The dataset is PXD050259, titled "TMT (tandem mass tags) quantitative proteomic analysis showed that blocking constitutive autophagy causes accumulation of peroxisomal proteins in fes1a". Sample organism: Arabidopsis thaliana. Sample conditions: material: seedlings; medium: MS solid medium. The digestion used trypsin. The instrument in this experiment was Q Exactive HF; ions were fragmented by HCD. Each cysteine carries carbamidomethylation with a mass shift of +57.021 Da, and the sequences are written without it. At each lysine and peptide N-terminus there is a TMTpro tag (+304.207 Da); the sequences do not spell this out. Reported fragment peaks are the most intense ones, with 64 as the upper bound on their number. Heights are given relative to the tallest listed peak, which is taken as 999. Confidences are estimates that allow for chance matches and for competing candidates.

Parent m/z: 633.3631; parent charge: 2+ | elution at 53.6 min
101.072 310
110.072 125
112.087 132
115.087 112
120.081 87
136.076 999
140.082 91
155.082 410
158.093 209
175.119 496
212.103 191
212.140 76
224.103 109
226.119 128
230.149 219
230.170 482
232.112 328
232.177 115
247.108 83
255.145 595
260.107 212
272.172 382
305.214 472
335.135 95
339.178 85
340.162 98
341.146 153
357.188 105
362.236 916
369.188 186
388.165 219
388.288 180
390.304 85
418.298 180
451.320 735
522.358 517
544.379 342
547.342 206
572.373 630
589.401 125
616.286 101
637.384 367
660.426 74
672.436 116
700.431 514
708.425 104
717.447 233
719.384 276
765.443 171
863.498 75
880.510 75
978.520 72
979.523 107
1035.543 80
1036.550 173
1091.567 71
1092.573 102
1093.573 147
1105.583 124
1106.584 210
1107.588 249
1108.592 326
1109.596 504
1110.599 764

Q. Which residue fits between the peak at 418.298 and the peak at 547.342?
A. The spacing of 129.044 matches glutamate (E), whose residue mass is 129.043.

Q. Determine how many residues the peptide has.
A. Length: 8 residues.

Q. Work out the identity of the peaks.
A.
- 175.119: y1
- 272.172: y2
- 719.384: y6
- 418.298: b1
- 547.342: b2
- 660.426: b3
- 717.447: b4
- 880.510: b5
- 158.093: y1-NH3
- 255.145: y2-NH3
- 369.188: y3-NH3
- 390.304: a1
- 335.135: int. GYN
- 112.087: imm. R-NH3
- 136.076: imm. Y
- 305.214: intact tag

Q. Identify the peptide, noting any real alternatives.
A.
  LELGYNPR (99%)

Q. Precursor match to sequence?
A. Theoretical m/z 633.3623; mass error +1.3 ppm.